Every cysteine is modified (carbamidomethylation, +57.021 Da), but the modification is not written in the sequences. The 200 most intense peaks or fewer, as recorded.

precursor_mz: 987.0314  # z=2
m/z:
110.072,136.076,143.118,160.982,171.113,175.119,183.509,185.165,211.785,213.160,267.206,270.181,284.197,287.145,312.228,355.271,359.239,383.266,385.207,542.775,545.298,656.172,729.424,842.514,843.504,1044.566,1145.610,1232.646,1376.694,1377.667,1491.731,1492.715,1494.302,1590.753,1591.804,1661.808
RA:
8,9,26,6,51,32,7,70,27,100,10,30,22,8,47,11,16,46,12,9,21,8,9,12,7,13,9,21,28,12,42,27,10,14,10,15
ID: IVVAVDGSSTSDLALGEAIR (0.99)
Mods: none | Elemental formula: C84H145N23O31 | Precursor mass error: +0.3 ppm | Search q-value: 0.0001 | Taxon: Cupriavidus necator | Measured neutral mass: 1972.048 Da | Residues whose order the peaks leave open: I1-V2, G7-S8, S11-D12, A14-L15, G16-E17, A18-I19
Peaks accounted for:
175.12  y1
359.24  y3
545.30  y5
729.42  y7
842.51  y8
1044.57  y10
1145.61  y11
1232.65  y12
1376.69  y14
1491.73  y15
1661.81  y17
213.16  b2
312.23  b3
383.27  b4
185.17  a2
355.27  a4
143.12  internal VA-CO
171.11  internal VA
270.18  internal VVA
385.21  internal VAVD

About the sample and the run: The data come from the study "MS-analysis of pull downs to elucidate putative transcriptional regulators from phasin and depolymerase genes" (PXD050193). Sample source (organism): Cupriavidus necator H16. Biotinylated promoter DNA on streptavidin magnetic beads pulled down proteins from French-press lysates. Eluates were separated by SDS-PAGE, then in-gel reduced, alkylated and trypsin-digested, and desalted on C18 StageTips. Analysis used a 50 cm C18 nanoLC column on a Q Exactive HF, DDA top10 HCD. The sample: strain: Re2058/pCB113 (derived from H16); material: promoter pull-down eluate from crude protein extract; medium: mineral salts medium with canola oil and urea; treatment: promoter DNA pull-down. Digest: trypsin. MS/MS acquired on Q Exactive HF. Processing: isotope clusters collapsed and converted to charge 1; other peaks left as measured.